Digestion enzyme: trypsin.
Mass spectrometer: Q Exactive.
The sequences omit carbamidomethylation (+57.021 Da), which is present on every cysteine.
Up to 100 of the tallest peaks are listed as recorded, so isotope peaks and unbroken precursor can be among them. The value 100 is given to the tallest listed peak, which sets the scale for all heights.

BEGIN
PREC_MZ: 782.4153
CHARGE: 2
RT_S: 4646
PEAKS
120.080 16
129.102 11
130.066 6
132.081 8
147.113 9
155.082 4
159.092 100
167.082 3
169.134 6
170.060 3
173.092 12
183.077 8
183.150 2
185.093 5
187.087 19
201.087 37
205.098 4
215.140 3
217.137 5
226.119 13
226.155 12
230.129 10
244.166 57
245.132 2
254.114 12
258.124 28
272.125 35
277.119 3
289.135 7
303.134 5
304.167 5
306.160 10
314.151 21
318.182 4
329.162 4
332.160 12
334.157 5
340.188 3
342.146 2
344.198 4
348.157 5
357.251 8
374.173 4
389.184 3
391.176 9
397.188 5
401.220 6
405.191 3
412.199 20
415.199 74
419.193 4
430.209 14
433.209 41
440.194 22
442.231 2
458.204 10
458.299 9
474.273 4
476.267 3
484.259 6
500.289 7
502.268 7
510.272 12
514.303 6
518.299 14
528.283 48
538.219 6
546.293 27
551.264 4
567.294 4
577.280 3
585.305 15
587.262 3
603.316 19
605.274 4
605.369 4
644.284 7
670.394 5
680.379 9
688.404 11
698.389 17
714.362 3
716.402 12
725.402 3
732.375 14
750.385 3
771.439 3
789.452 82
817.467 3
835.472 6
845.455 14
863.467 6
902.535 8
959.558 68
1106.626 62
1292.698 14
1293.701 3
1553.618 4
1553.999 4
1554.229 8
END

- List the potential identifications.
  EAAWFGLPSFTIPK
Confidence in the match: 99%
Competing matches: none

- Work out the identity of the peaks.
  159.09 immonium W, 789.45 y7+, 959.56 y9+, 1106.63 y10+, 244.17 y2+, 433.21 int(PSFT), 201.09 b2+, 272.13 b3+, 258.12 int(AW), 546.29 int(PSFTI), 440.19 b4-H2O+, 314.15 int(PSF-H2O), 120.08 immonium F, 1292.70 y11+, 430.21 a4+, 332.16 int(PSF), 173.09 a2+, 254.11 b3-H2O+, 226.16 y2-H2O+, 129.10 y1-H2O+, 306.16 int(WF-CO), 458.20 b4+, 230.13 int(AW-CO), 391.18 int(WFG), 458.30 y4+, 147.11 y1+, 902.54 y8+, 183.08 b2-H2O+, 357.25 y3+, 644.28 b6-H2O+, 185.09 int(PS), 334.16 int(WF), 329.16 int(AAW), 605.27 b5+, 205.10 int(FG), 605.37 y5+, 318.18 int(FGL), 771.44 y7-H2O+, 167.08 int(PS-H2O), 577.28 a5+, 1293.70 y11+ 13C, 587.26 b5-H2O+, 405.19 int(AWF), 215.14 int(TI)

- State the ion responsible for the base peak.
  The signal at m/z 159.092 is annotated immonium W: the immonium ion of tryptophan.

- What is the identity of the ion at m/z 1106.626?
  The m/z 1106.626 peak is y10+, meaning the last 10 residues (FGLPSFTIPK), charge 1+.

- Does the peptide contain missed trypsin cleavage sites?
  Zero missed sites.

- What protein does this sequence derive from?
  Uracil permease (TPHV1_40162, A0A0B7GVF5, Treponema phagedenis), residues 220 to 233.